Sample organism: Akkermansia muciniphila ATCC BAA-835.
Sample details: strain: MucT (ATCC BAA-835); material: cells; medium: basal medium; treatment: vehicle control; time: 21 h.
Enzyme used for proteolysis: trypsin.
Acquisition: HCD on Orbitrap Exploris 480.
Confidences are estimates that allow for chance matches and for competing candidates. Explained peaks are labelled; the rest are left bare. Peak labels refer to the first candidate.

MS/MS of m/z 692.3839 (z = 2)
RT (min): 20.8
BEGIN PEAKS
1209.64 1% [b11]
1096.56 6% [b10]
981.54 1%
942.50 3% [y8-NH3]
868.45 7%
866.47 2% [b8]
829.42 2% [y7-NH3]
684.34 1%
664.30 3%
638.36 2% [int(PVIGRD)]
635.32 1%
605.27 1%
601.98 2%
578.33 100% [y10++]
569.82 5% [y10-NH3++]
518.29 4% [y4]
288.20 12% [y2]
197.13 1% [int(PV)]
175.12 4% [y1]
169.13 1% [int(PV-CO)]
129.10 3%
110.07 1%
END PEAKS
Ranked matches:
#1 IDPVIGRDTEIR - probable, 90%
Mods: none
Chemical formula: C59H102N18O20
Calculated monoisotopic mass: 1382.7518 Da
Mass error: +1.1 ppm
Cleavages seen: 4 of 11
Species: Akkermansia muciniphila
Observed mass: 1382.753 Da
Residues the ladder does not order: I1-D2, P3-D8, T9-E10